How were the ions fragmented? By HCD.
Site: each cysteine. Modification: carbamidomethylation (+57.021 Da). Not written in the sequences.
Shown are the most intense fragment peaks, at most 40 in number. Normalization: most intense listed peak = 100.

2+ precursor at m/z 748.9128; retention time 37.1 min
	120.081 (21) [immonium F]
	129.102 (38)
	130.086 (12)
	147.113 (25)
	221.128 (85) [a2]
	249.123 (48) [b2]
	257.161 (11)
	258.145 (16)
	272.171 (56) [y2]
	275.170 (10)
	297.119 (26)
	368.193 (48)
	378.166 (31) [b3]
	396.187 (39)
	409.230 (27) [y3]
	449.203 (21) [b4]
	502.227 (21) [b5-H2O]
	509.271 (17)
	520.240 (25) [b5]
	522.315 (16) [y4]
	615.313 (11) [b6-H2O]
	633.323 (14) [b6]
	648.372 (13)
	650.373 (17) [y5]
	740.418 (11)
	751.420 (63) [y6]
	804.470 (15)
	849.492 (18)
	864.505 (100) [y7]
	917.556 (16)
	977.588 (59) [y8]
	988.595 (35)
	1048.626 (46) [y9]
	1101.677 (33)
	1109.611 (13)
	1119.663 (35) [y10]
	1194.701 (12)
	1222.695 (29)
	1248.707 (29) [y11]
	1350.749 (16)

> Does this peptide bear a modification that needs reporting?
No, there is none to report.

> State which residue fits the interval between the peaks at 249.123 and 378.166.
The gap equals 129.043 and corresponds to glutamate (E), which has a residue mass of 129.043.

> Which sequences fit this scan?
TFEAAILTQLHPR
ID confidence: secure